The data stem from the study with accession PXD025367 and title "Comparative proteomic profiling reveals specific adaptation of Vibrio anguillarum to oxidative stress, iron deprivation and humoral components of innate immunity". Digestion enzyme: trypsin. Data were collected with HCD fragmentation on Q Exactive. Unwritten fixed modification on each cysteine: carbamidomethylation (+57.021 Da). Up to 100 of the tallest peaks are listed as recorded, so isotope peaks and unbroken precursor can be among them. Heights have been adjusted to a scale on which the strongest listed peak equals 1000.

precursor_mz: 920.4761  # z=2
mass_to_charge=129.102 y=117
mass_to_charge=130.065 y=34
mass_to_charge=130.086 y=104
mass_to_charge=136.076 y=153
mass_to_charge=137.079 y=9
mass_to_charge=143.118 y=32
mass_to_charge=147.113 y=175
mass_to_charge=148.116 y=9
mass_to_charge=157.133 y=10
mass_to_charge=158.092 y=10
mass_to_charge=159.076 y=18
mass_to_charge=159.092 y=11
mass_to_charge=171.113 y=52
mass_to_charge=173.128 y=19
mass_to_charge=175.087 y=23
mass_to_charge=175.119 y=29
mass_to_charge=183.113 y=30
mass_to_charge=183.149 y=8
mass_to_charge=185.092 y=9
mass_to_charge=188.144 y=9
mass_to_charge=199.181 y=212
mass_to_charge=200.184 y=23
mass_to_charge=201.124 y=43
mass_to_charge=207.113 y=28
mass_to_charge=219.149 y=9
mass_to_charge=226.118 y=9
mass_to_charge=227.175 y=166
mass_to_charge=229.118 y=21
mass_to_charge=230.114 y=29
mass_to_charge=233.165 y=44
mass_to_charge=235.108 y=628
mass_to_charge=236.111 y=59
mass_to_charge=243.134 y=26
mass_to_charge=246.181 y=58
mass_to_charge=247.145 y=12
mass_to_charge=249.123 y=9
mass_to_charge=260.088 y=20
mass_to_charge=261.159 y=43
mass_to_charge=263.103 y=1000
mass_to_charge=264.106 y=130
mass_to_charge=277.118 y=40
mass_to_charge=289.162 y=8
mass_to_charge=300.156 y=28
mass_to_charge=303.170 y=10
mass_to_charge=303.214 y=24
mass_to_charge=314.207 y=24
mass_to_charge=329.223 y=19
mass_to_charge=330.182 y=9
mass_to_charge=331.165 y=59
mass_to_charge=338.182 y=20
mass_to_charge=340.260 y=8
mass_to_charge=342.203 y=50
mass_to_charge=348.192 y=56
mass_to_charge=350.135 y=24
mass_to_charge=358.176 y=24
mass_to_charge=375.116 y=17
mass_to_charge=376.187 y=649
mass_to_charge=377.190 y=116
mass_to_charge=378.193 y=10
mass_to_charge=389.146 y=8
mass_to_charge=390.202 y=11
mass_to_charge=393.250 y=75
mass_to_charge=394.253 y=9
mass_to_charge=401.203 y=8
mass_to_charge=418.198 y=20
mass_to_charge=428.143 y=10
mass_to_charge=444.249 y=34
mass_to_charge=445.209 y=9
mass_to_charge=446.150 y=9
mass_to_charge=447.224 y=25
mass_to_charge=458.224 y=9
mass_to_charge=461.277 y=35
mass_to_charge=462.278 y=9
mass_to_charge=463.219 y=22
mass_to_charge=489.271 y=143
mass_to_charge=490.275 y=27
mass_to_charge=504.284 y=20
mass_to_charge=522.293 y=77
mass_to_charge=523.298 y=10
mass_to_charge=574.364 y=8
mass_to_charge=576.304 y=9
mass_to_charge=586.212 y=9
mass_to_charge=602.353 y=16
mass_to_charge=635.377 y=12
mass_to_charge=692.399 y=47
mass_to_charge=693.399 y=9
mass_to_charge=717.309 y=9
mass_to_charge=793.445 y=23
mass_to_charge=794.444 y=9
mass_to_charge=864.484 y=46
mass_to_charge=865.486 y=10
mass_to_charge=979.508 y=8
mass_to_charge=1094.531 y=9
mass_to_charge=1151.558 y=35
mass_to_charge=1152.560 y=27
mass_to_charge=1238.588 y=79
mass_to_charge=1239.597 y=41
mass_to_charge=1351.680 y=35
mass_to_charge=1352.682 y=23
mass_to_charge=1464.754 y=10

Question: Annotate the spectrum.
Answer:
147.113 y_1 +K
246.181 y_2 +V
393.250 y_3 +F
522.293 y_4 +E
635.377 y_5 +L
692.399 y_6 +G
793.445 y_7 +T
864.484 y_8 +A
979.508 y_9 +D
1094.531 y_10 +D
1151.558 y_11 +G
1238.588 y_12 +S
1351.680 y_13 +L
1464.754 y_14 +L
263.103 b_2 +DF
376.187 b_3 +I
489.271 b_4 +L
602.353 b_5 +L
129.102 y_1-H2O
130.086 y_1-NH3
504.284 y_4-H2O
358.176 b_3-H2O
235.108 a_2
348.192 a_3
461.277 a_4
574.364 a_5
143.118 internal GL-CO
159.076 internal TG
171.113 internal GL
173.128 internal LS-CO
183.113 internal LS-H2O
199.181 internal IL-CO
201.124 internal LS
219.149 internal FV-CO
227.175 internal IL
230.114 internal ATG
233.165 internal FI-CO
243.134 internal LE
247.145 internal FV
249.123 internal EF-CO
260.088 internal SGD
261.159 internal FI
277.118 internal EF
300.156 internal GLE
314.207 internal LLS
340.260 internal ILL
375.116 internal SGDD
390.202 internal LEF
401.203 internal TGLE
447.224 internal GLEF
148.116 y_1 isotope
200.184 internal IL-CO isotope
236.111 a_2 isotope
264.106 b_2 isotope
377.190 b_3 isotope
378.193 b_3 2nd isotope
394.253 y_3 isotope
462.278 a_4 isotope
490.275 b_4 isotope
523.298 y_4 isotope
693.399 y_6 isotope
794.444 y_7 isotope
865.486 y_8 isotope
1152.560 y_11 isotope
1239.597 y_12 isotope
1352.682 y_13 isotope

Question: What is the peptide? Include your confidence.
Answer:
1) DFILLSGDDATGLEFVK, near certain

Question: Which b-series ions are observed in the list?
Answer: b2, b3, b4 and b5.

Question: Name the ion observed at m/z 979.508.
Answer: The m/z 979.508 peak is y_9, meaning the last 9 residues (DATGLEFVK), charge 1+.